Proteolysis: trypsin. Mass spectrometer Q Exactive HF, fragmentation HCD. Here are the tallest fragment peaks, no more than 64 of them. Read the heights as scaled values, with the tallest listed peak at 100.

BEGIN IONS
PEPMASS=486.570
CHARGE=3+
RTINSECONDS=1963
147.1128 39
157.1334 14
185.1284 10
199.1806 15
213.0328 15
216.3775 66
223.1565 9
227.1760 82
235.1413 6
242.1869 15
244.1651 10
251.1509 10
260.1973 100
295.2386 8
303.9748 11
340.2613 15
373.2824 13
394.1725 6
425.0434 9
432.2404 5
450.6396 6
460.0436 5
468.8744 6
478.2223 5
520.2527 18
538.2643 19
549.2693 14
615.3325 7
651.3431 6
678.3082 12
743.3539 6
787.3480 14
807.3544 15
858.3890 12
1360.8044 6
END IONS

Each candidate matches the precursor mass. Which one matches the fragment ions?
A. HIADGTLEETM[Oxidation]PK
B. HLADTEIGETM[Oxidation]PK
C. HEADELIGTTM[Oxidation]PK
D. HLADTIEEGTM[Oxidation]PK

Choice D (HLADTIEEGTM[Oxidation]PK).

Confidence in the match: 99%
What each peak is:
y1 147.1128
a2 223.1565
y2 244.1651
b2 251.1509
b5-H2O 520.2527
b5 538.2643
y5 549.2693
b6 651.3431
y6 678.3082
y7-CH4SO 743.3539
y7 807.3544